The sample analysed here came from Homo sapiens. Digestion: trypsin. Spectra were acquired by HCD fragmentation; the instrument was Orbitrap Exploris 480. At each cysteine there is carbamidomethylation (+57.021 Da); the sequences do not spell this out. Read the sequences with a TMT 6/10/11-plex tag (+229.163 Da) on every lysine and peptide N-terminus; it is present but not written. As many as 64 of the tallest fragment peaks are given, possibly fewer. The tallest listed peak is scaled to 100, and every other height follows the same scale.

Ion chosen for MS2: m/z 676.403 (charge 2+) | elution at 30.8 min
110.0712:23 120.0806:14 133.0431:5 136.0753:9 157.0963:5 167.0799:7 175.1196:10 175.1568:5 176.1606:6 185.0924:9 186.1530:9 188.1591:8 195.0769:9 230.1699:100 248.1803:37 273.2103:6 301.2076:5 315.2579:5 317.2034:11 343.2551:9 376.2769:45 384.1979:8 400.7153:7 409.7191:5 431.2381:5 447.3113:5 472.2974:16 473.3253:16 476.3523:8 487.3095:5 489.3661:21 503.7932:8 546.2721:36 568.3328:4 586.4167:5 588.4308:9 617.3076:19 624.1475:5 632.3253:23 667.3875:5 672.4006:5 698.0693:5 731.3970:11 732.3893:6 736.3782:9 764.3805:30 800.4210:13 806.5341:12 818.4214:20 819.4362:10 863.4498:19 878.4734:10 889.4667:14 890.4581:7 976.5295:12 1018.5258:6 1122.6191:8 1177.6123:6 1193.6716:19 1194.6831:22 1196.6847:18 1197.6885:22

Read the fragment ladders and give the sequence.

For precursor m/z 676.403 and charge 2+: neutral mass 1350.791 Da.

y series, C-terminal residue first, counted from water plus a proton (19.018):
y1 376.2769: +357.2591 = K(+229.16)
y2 489.3661: +113.0892 = L/I
y3 588.4308: +99.0647 = V
y5 806.5341: +218.1033 = maybe A + F; order not shown
Difference between MH+ and the last y ion: 545.26 = a gap (residues unknown)

The b ladder begins at 1.007 (a proton) and is read from the N-terminus:
b1 317.2034: +316.1961 = S with the terminal +229.16
b2 431.2381: +114.0347 = N
b3 546.2721: +115.0340 = D
b4 617.3076: +71.0355 = A
b5 764.3805: +147.0729 = F
b6 863.4498: +99.0693 = V
b7 976.5295: +113.0797 = L/I
From the last b ion to the whole peptide (MH+, less water): 357.26 = K(+229.16)

SNDAFVLK, calculated mass 1350.791 Da, is the peptide that was matched. Telling L from I takes more than these masses.

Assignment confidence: confident
What each peak is: 120.0806 -> immonium F; 230.1699 -> intact tag; 317.2034 -> b1; 376.2769 -> y1; 431.2381 -> b2; 489.3661 -> y2; 546.2721 -> b3; 588.4308 -> y3; 617.3076 -> b4; 667.3875 -> parent-H2O 2+; 764.3805 -> b5; 806.5341 -> y5; 863.4498 -> b6; 976.5295 -> b7